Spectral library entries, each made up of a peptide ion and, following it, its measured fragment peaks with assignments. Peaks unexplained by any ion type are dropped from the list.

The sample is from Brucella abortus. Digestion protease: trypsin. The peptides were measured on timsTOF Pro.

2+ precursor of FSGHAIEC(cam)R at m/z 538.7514
318.123 132 y2-NH3
322.186 34 int. HAI
335.148 50 y2
401.191 72 a4
429.189 95 b4
464.192 67 y3
472.230 60 a5
500.226 167 b5
529.744 78 precursor-H2O++
577.277 537 y4
613.305 82 b6
648.313 769 y5
785.373 594 y6
842.393 412 y7
929.430 399 y8
1076.497 999 precursor
P(correct): 0.99

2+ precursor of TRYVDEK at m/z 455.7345
276.151 186 y2
378.168 276 int. YVD
421.218 286 b3
635.325 171 b5
764.365 768 b6
910.462 999 precursor
P(correct): 0.85